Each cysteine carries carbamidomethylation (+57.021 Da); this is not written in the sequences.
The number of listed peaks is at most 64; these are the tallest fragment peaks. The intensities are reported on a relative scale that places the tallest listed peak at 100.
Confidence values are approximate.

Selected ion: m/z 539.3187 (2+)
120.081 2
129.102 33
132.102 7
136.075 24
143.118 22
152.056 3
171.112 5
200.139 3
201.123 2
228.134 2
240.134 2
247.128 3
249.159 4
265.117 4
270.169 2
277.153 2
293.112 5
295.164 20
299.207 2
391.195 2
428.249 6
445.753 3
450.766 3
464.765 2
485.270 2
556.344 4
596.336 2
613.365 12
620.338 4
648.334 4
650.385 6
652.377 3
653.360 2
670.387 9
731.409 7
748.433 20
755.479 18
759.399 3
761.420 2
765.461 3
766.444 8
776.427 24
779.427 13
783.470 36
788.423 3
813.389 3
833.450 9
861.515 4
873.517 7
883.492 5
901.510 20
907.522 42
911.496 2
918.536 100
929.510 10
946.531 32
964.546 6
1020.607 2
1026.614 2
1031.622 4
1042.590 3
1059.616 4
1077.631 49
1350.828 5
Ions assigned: 132.102 [y1], 136.075 [Imm-Y], 143.118 [a2], 171.112 [b2], 200.139 [internal NL-CO], 228.134 [internal NL], 277.153 [y2-H2O], 295.164 [y2], 299.207 [b3], 391.195 [internal NLY], 428.249 [b4], 445.753 [y7-NH3 2+], 464.765 [b8-H2O 2+], 485.270 [internal EKNL], 556.344 [b5], 650.385 [y5], 652.377 [b6-H2O], 653.360 [b6-NH3], 670.387 [b6], 755.479 [a7], 761.420 [y6-H2O], 765.461 [b7-H2O], 766.444 [b7-NH3], 779.427 [y6], 783.470 [b7], 907.522 [y7], 918.536 [a8], 929.510 [b8-NH3], 946.531 [b8], 1020.607 [y8], 1077.631 [precursor]
Top hit: GLKEKNLYL
Confidence: very strong
PTMs: none; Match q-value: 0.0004; Source protein: Interleukin-1 beta (IL1B, P01584); Protein positions: 177-185; Precursor neutral mass: 1076.623 Da

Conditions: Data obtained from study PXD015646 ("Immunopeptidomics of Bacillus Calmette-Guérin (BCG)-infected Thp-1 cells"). Conditions of this sample: organism: Homo sapiens infected with Mycobacterium bovis BCG; strain: THP-1; material: macrophage-like cells (PMA-differentiated); treatment: infection with BCG-GFP; extract: HLA class I-bound peptides (W6/32 immunoprecipitation); fraction: pooled odd HPLC fractions. No protease was added before measurement. Measured on Orbitrap Fusion Lumos.